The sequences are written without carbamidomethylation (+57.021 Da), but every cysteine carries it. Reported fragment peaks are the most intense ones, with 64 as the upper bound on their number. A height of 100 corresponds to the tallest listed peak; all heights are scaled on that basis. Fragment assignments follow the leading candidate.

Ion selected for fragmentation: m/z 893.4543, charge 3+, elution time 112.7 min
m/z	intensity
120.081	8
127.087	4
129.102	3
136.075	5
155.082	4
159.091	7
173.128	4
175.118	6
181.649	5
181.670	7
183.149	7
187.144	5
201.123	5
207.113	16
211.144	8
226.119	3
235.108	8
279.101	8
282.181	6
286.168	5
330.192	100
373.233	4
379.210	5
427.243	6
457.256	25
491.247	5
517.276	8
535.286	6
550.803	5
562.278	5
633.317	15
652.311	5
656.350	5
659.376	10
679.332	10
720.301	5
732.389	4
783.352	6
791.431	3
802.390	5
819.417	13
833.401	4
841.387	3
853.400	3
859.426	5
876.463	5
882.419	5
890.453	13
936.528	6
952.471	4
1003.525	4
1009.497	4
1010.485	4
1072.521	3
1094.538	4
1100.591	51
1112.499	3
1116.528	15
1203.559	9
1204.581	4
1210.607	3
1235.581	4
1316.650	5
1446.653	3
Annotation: 175.118 is y1 +R, 491.247 is y4 +MQG, 562.278 is y5 +A, 633.317 is y6 +A, 732.389 is y7 +V, 819.417 is y8 +S, 890.453 is y9 +A, 1100.591 is y11 +PL, 550.803 is y11++, 791.431 is b8, 802.390 is y8-NH3, 187.144 is a2, 282.181 is int. PLA, 136.075 is immonium Y
Ranking:
- TLATGIYAAGDCTGLLPLASVAAMQGR (good)
PTMs: only the fixed ones; Theoretical neutral mass: 2677.3568 Da; Intensity explained: 26%; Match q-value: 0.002; Observed mass: 2677.341 Da; Order not fixed by the main ion series: T1-A8, A9-L16, P17-L18, M24-G26

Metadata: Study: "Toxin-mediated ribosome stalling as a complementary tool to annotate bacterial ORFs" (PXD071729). Species: Mycobacterium tuberculosis H37Rv. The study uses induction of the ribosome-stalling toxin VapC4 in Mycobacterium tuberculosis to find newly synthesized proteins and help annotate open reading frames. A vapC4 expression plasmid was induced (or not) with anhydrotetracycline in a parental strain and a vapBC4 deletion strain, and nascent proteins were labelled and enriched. Protease used: trypsin. Acquisition was done on Orbitrap Eclipse.